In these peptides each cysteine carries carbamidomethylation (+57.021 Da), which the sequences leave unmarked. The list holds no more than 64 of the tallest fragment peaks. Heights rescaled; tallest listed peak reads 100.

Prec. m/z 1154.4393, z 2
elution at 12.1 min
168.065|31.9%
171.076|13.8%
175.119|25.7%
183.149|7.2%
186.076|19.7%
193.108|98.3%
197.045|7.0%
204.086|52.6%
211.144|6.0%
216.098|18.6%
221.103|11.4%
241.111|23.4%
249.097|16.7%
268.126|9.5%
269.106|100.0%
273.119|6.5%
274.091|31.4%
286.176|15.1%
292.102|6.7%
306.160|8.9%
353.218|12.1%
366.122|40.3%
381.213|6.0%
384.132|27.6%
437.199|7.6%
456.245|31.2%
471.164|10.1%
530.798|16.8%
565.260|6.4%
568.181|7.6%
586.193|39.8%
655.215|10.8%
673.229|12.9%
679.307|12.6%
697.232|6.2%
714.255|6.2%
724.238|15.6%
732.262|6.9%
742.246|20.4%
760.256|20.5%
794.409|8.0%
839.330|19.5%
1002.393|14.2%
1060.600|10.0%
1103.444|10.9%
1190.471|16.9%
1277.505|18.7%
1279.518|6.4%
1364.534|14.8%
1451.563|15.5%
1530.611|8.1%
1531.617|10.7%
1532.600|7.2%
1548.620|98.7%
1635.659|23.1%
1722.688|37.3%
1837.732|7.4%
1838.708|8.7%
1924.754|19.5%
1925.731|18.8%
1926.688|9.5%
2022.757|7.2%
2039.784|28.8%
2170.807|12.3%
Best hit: HMDSDSSPSSSSTYCNQMMR - high
PTMs: only the fixed ones
Error: -0.9 ppm
Matched intensity: 59%
Cleavages seen: 19 of 19
From protein: Ribonuclease pancreatic (RNASE1, P07998)
Residues: 40-59
Precursor neutral mass: 2306.864 Da
Peaks accounted for: y1 at 175.119, a2 at 241.111, b2 at 269.106, y2 at 306.160, b3-H2O at 366.122, b3 at 384.132, y3 at 437.199, b4 at 471.164, y4 at 565.260, b5-H2O at 568.181, b5 at 586.193, b6-H2O at 655.215, b6 at 673.229, y5 at 679.307, a7 at 732.262, b7-H2O at 742.246, b7 at 760.256, y6 at 839.330, y7 at 1002.393, y8 at 1103.444, y9 at 1190.471, y10 at 1277.505, y11 at 1364.534, y12 at 1451.563, y13-H2O at 1530.611, y13-H2O M+1 at 1531.617, y13 at 1548.620, y14 at 1635.659, y15 at 1722.688, y16 at 1837.732, y17 at 1924.754, y18-NH3 at 2022.757, y18 at 2039.784, y19 at 2170.807

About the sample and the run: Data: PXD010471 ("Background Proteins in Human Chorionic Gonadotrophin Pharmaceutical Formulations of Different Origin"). Sample source (organism): Homo sapiens. Enzyme used for proteolysis: trypsin. The mass spectrometer used was Q Exactive, with HCD as the fragmentation method.